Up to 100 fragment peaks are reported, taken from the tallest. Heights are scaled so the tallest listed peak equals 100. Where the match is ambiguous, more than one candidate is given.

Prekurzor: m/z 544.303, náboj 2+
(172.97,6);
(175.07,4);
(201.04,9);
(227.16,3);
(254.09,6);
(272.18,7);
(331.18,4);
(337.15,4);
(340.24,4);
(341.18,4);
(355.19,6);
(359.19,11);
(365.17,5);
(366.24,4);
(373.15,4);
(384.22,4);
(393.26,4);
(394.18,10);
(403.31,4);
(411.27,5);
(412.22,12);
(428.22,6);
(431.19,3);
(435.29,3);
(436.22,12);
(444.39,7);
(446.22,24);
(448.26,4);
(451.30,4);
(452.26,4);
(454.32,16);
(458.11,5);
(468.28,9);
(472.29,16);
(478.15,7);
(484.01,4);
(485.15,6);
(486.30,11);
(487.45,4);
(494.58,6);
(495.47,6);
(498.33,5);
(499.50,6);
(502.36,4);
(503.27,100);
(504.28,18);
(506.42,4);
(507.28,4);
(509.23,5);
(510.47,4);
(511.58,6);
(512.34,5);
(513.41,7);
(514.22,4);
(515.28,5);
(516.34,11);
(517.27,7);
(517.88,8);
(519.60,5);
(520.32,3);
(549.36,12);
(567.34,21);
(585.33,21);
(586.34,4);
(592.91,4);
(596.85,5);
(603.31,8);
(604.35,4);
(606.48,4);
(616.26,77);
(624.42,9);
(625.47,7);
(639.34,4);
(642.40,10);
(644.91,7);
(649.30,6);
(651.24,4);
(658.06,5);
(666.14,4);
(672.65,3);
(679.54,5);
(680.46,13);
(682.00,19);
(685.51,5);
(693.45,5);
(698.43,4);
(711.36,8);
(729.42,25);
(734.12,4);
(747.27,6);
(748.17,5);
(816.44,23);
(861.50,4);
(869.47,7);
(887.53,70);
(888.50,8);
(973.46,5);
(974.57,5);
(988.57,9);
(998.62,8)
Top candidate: VTASLLGS(fo)PSK (prob. 65%); alternatively VTASLLGSPS(fo)K (prob. 25%)
The peaks do not settle the modification site.
Measured neutral mass: 1086.591 Da
Peaks accounted for, taking the likeliest candidate:
b2 201.04
b3-H2O 254.09
b3 272.18
b4-H2O 341.18
b4 359.19
y4-H2O 428.22
y4 446.22
b5-H2O 454.32
b5 472.29
y5 503.27
y5+i 504.28
b6-H2O 567.34
b6 585.33
b6+i 586.34
y6 616.26
b7-H2O 624.42
b7 642.40
y7-H2O 711.36
y7 729.42
y8 816.44
y9-H2O 869.47
y9 887.53
y9+i 888.50
y10 988.57

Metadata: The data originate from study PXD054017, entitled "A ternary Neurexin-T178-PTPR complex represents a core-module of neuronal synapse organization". Organisms in this study: Mus musculus and Rattus norvegicus. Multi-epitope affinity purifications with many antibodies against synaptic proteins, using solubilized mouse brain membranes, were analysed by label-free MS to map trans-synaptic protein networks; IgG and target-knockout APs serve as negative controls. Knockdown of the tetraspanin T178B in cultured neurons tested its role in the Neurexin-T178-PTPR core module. Recorded for this sample: material: brain membrane fraction; genotype: NRX3 knockout; treatment: affinity purification with anti-NRX3; method: Orbitrap Elite, CID top10. The protease here was trypsin. The spectra were recorded with CID fragmentation. MS2 resolution: low (0.5 m/z tolerance).